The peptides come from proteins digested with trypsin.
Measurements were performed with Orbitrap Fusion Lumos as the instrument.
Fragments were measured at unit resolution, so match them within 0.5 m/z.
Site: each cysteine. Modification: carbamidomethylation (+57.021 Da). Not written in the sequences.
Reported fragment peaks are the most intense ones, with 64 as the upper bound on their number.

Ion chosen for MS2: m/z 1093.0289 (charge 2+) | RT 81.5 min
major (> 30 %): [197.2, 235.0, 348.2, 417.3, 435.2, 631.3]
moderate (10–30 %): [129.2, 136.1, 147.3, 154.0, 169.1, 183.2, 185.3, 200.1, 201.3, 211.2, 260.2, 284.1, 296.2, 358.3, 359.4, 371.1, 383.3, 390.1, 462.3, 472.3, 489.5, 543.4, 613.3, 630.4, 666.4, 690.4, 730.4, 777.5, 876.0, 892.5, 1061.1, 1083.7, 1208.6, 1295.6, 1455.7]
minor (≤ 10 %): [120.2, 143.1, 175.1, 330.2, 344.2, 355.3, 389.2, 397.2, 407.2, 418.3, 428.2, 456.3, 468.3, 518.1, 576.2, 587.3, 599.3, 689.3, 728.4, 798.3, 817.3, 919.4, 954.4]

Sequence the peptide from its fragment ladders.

A neutral mass of 2184.043 Da follows from the precursor at m/z 1093.0289 with charge 2+.

Here is the y series, read from the C-terminus and starting from water plus a proton (19.018):
y1 147.3: +128.3 = K/Q
y2 260.2: +112.9 = L/I
y3 359.4: +99.2 = V
y4 472.3: +112.9 = L/I
y5 543.4: +71.1 = A
y6 630.4: +87.0 = S
y7 777.5: +147.1 = F
y8 892.5: +115.0 = D
y? 1208.6: +316.1 = maybe C(+57.02) + R; order not shown
y? 1295.6: +87.0 = S
y? 1455.7: +160.1 = C(+57.02)
MH+ - last y ion: 729.4 = unidentified residues

b ladder from the N-terminus, baseline proton = 1.007:
b2 235.0: +234.0 = maybe A + Y, or F + S, or H + P, or M(+15.99) + S; order not shown
b3 348.2: +113.2 = L/I
b4 435.2: +87.0 = S
b6 631.3: +196.1 = maybe P + V; order not shown
b7 730.4: +99.1 = V

What the steps support is [234.0]LS[196.1]VCS[316.1]DFSALVL(K/Q); they leave the rest open. I and L are not distinguished.

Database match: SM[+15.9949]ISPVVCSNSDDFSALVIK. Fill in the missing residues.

234.0: SM[+15.9949], 234.067 by calculation
196.1: PV, 196.121 by calculation
316.1: NSD, 316.102 by calculation
Whole peptide: calculated 2184.044 Da, measured 2184.043.

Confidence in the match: 0.99
Peak assignments: y1 = 147.3, y2 = 260.2, y3 = 359.4, y4 = 472.3, y5 = 543.4, y6 = 630.4, y7 = 777.5, y8 = 892.5, y11 = 1208.6, y12 = 1295.6, y13 = 1455.7, y13 2+ = 728.4, y16 2+ = 876.0, b2 = 235.0, b3 = 348.2, b4 = 435.2, b6 = 631.3, b7 = 730.4, y1-H2O = 129.2, b3-H2O = 330.2, b4-H2O = 417.3, b6-H2O = 613.3, a4 = 407.2, imm. F = 120.2, b4-H2O isotope = 418.3